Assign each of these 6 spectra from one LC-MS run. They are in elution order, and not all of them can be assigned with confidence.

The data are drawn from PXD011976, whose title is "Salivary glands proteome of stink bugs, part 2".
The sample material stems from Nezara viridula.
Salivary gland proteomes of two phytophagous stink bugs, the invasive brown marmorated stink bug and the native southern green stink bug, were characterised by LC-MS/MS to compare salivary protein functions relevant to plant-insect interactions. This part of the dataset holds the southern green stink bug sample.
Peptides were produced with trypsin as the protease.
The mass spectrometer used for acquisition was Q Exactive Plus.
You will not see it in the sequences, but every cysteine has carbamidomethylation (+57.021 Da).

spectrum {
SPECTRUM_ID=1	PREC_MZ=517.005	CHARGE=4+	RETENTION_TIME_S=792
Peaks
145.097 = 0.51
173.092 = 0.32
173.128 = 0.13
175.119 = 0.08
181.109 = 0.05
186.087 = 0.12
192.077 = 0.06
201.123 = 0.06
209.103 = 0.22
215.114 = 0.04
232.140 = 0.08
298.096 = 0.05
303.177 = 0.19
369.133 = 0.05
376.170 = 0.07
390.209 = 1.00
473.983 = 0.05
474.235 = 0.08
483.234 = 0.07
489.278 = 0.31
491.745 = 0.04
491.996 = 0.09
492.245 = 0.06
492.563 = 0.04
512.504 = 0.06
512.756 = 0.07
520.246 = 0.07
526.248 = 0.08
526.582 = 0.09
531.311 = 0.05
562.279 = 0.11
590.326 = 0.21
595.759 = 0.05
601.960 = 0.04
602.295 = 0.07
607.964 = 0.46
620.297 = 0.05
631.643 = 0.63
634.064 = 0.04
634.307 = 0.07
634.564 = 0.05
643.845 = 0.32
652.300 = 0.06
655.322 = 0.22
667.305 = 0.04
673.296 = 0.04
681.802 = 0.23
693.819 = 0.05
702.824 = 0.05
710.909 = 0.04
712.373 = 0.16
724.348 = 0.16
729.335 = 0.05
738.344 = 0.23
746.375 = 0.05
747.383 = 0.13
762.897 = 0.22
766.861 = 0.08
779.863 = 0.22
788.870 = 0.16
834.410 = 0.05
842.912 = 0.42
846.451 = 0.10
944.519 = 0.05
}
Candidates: not identified

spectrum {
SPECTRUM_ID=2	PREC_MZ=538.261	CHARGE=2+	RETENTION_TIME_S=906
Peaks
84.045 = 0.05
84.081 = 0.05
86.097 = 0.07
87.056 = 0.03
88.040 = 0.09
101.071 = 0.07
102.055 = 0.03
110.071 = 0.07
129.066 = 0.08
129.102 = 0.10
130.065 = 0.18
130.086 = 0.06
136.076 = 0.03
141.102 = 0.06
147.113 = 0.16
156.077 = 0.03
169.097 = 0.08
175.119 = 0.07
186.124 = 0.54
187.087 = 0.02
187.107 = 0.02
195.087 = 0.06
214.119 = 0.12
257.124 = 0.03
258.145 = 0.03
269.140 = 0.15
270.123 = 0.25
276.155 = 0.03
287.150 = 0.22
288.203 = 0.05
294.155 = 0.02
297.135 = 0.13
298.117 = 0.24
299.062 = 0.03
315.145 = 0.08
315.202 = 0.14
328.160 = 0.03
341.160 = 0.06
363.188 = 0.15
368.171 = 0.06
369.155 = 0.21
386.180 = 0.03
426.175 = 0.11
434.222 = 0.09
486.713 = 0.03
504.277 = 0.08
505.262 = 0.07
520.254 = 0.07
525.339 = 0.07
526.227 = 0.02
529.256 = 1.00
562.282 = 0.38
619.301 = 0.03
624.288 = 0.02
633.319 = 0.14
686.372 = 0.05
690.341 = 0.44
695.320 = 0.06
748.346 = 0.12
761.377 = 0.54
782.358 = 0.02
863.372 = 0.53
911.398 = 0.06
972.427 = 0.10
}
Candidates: none found

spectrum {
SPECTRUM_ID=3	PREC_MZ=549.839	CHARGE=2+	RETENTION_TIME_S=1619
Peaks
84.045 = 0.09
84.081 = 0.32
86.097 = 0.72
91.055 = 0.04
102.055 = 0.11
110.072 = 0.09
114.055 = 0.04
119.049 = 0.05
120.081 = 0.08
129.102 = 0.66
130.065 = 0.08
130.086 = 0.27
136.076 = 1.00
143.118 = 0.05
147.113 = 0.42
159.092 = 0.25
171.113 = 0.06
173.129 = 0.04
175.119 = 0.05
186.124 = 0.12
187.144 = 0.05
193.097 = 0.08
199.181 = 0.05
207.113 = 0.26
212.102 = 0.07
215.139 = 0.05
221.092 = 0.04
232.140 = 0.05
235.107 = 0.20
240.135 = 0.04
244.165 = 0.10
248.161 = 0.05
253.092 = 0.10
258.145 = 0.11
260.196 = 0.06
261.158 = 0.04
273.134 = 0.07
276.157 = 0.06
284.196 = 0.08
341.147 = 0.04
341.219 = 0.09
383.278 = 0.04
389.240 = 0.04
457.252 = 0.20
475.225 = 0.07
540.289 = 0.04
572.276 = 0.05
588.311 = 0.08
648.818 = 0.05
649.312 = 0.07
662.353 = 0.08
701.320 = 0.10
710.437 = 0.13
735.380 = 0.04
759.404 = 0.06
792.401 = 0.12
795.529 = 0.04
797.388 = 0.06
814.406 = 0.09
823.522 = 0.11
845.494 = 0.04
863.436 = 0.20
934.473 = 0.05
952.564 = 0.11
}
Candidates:
  LLRPMVLEK (moderate)
Assignments: 84.045 is immonium E-H2O, 84.081 is immonium K-NH3, 86.097 is immonium L/I, 102.055 is immonium E, 129.102 is y1-H2O, 130.086 is y1-NH3, 147.113 is y1, 199.181 is a2, 258.145 is y2-H2O, 276.157 is y2, 383.278 is b3, 389.240 is y3, 710.437 is b6, 795.529 is a7, 823.522 is b7, 952.564 is b8
Apparently also in the isolation window: YAAGFLNEGR/2 at m/z 549.27, with 175.119 is y1, 232.140 is y2, 235.107 is b2, 475.225 is y4, 588.311 is y5, 735.380 is y6, 792.401 is y7, 863.436 is y8, 934.473 is y9

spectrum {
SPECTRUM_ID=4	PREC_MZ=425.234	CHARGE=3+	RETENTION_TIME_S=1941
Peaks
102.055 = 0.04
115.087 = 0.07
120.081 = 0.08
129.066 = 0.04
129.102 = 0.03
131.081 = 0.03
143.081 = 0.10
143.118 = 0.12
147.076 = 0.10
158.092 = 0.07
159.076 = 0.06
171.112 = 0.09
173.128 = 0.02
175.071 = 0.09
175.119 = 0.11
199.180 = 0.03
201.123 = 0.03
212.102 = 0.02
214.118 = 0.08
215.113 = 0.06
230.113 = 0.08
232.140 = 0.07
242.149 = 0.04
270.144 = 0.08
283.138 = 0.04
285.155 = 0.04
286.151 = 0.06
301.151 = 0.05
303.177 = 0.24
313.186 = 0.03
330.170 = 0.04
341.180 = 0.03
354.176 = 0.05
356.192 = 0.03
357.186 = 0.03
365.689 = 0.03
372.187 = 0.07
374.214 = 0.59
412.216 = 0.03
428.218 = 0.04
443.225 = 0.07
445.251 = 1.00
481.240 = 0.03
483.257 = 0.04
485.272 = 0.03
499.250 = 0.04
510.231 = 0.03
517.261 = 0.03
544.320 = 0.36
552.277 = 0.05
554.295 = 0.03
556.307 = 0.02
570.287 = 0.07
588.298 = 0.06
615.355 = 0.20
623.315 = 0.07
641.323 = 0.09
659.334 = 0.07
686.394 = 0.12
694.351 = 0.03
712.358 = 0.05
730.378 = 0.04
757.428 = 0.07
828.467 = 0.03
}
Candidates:
  SSISAAAAAVAAAGR (high)
Assignments: 115.087 is internal-AA-CO, 129.066 is internal-AG, 131.081 is internal-SA-CO, 143.081 is internal-AA, 143.118 is internal-AV-CO, 147.076 is a2, 158.092 is y1-NH3, 159.076 is internal-SA, 171.112 is internal-AV, 173.128 is internal-SI-CO, 175.071 is b2, 175.119 is y1, 201.123 is internal-SI, 212.102 is internal-SAA-H2O, 214.118 is internal-AAA, 215.113 is y2-NH3, 230.113 is internal-SAA, 232.140 is y2, 242.149 is internal-AAV, 270.144 is b3-H2O, 285.155 is internal-AAAA, 286.151 is y3-NH3, 301.151 is internal-SAAA, 303.177 is y3, 313.186 is internal-AAAV, 357.186 is y4-NH3, 374.214 is y4, 445.251 is y5, 499.250 is b6-H2O, 517.261 is b6, 544.320 is y6, 570.287 is b7-H2O, 588.298 is b7, 615.355 is y7, 641.323 is b8-H2O, 659.334 is b8, 686.394 is y8, 712.358 is b9-H2O, 730.378 is b9, 757.428 is y9, 828.467 is y10

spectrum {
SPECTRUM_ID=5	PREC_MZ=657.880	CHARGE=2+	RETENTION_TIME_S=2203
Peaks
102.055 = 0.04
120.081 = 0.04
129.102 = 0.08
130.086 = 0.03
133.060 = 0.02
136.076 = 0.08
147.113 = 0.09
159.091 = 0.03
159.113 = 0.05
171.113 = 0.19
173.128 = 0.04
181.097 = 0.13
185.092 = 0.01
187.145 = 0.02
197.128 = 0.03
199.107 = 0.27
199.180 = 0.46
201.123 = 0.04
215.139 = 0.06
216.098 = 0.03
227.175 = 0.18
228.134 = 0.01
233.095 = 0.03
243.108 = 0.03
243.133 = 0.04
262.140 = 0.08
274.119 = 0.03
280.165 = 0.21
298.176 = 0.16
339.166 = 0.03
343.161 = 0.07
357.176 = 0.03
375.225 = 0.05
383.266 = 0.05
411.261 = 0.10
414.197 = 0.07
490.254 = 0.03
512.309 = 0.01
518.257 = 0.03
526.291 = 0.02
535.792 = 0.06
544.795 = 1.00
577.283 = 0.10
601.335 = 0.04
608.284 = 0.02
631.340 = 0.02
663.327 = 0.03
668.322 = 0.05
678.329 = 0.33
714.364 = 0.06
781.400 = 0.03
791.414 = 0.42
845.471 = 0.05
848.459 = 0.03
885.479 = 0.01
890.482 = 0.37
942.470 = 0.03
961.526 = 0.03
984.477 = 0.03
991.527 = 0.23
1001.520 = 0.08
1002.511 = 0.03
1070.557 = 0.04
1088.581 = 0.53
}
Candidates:
  ILPDISTSLDLK (moderate)
Assignments: 129.102 is y1-H2O, 130.086 is y1-NH3, 147.113 is y1, 173.128 is internal-IS-CO, 199.180 is a2, 201.123 is internal-IS, 227.175 is b2, 375.225 is y3, 535.792 is y10-H2O++, 544.795 is y10++, 601.335 is y11++, 991.527 is y9, 1088.581 is y10

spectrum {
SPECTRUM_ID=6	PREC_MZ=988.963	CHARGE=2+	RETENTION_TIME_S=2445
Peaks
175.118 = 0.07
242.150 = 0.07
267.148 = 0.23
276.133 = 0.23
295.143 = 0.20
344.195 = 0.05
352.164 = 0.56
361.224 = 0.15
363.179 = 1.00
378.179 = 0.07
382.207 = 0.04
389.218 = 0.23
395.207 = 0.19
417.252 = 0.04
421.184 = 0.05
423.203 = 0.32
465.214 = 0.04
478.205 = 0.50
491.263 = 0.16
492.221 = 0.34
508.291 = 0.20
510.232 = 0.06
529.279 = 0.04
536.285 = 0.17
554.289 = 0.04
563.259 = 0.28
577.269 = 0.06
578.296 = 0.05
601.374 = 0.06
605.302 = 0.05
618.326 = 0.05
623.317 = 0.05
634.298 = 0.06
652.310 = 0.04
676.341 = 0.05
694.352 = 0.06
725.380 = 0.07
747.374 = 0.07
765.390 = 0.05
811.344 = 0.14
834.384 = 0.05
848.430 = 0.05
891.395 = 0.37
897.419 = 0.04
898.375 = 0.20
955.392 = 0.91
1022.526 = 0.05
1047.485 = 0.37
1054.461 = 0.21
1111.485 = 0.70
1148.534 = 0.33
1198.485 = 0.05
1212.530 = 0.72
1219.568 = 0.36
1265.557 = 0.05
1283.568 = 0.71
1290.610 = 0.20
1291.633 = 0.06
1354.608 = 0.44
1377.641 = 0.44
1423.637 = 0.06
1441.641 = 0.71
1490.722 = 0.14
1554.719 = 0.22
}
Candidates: unknown